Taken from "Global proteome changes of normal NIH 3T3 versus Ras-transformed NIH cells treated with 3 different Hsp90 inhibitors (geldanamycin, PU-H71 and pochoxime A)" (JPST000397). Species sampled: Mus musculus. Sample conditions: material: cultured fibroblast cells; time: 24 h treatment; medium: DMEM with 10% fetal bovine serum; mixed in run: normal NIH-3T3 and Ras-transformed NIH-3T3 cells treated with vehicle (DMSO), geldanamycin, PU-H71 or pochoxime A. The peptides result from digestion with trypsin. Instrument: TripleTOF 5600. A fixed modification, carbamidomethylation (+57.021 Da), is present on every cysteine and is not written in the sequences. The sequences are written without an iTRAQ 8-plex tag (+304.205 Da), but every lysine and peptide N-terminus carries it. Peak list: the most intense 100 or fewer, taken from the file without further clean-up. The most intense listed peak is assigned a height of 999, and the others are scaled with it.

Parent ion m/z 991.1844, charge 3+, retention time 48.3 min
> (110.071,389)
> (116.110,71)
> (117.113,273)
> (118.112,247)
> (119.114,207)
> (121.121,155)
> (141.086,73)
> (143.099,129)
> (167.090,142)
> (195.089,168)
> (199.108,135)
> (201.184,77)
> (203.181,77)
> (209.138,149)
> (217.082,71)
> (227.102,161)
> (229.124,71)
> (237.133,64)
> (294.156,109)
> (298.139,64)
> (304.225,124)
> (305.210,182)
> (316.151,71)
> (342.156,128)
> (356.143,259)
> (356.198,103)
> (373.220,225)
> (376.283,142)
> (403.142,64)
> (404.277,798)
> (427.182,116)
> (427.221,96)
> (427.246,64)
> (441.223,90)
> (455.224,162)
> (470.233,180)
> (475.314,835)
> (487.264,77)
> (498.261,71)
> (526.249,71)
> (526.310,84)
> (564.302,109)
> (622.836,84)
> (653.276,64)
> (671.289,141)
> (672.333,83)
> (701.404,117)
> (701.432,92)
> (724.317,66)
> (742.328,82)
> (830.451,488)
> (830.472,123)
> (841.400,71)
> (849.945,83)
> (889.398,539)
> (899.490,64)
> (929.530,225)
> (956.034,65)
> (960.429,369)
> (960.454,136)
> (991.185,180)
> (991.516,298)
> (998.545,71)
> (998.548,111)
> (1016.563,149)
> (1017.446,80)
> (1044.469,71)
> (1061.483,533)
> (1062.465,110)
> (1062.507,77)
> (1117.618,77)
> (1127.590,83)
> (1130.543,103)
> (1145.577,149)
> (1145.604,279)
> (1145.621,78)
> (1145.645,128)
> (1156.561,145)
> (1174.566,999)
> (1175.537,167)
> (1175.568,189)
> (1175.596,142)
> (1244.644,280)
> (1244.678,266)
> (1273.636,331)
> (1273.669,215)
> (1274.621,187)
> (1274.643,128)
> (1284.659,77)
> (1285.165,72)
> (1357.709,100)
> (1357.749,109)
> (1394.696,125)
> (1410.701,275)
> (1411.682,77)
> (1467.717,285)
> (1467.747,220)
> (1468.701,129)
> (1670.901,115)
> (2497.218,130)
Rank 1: VAPEEVSEVIFGHVLTAGCGQNPTR
ID confidence: almost certain
Modifications: only the fixed ones
Molecular formula: C122[13C]7H207N36[15N]O41S
Calculated monoisotopic mass: 2970.5176 Da
Mass error: +4.6 ppm
Matched intensity: 68%
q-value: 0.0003
Observed mass: 2970.531 Da
Annotation: 1174.566 [y11]; 475.314 [b2]; 404.277 [b1]; 889.398 [y8]; 1061.483 [y10]; 830.451 [b5]; 110.071 [Imm-H]; 960.429 [y9]; 1273.636 [y12]; 991.516 [precursor+++ isotope]; 1467.717 [y14]; 1145.604 [b8]; 1410.701 [y13]; 117.113 [reporter ion]; 1244.678 [b9]; 118.112 [reporter ion]; 929.530 [b6]; 373.220 [y3]; 119.114 [reporter ion]; 1175.568 [y11 isotope]; 991.185 [precursor+++]; 470.233 [y4-NH3]; 195.089 [internal GH]; 227.102 [internal PE]; 121.121 [reporter ion]; 1016.563 [b7]; 1156.561 [y11-H2O]; 376.283 [a1]; 671.289 [internal PEEVSE]; 199.108 [internal PT]; 2497.218 [y23]; 342.156 [internal FGH]; 1274.643 [y12 isotope]; 701.404 [b4]; 427.182 [internal APEE]; 294.156 [internal GHV]; 1357.749 [b10]; 356.198 [y3-NH3]; 441.223 [internal FGHV]; 672.333 [y6]; 849.945 [b13++]; 1127.590 [b8-H2O]; 487.264 [y4]; 1044.469 [y10-NH3]; 116.110 [reporter ion]; 217.082 [internal SE]; 316.151 [internal EVS]; 998.545 [b7-H2O]; 956.034 [b15++]; 899.490 [b14++]; 237.133 [internal HV]; 298.139 [internal APE]; 403.142 [internal GCGQ]